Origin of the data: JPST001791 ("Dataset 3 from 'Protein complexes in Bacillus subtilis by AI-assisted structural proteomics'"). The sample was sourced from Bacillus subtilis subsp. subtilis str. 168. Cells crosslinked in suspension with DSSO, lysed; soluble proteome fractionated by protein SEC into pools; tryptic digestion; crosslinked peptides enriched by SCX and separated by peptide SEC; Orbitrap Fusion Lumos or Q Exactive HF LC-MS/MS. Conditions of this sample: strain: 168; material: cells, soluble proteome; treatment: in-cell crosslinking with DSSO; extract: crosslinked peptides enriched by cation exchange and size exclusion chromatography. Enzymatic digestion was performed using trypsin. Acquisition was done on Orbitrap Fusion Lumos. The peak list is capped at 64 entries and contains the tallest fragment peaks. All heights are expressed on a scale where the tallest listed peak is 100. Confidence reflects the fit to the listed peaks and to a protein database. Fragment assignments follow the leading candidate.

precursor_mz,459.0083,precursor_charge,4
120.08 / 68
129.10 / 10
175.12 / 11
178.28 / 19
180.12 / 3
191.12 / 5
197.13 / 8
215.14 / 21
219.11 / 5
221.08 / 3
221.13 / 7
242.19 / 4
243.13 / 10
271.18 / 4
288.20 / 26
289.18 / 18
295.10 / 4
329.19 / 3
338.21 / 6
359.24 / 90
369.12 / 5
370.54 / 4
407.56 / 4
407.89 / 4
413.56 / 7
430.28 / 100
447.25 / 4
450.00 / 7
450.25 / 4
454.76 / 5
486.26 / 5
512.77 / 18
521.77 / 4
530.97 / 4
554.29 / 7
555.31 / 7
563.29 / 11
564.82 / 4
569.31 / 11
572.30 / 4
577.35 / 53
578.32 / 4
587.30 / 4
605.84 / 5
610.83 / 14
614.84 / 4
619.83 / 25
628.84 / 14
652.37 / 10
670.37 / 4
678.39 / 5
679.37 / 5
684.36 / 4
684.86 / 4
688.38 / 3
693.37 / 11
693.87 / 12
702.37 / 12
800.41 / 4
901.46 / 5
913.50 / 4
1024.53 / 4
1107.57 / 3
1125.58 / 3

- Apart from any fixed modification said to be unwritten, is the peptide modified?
  The answer is no.

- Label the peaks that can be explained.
  175.12: y1 +R
288.20: y2 +L
359.24: y3 +A
180.12: y3^2
430.28: y4 +A
577.35: y5 +F
289.18: y5^2
678.39: y6 +T
530.97: y14^3
243.13: b2 +EI
670.37: b6
521.77: b9^2 +KED
578.32: b10^2 +I
628.84: b11^2 +T
702.37: b12^2 +F
338.21: b3-18
652.37: b6-18
1024.53: b9-18
512.77: b9-18^2
569.31: b10-18^2
619.83: b11-18^2
693.37: b12-18^2
215.14: a2
454.76: parent-17^4
191.12: int(FA-28)
219.11: int(FA)
242.19: int(LK)
486.26: int(KEDI)
120.08: imm F
693.87: b12-18^2 M+1

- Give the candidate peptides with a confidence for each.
    EILKGEKEDITFAALR, 98%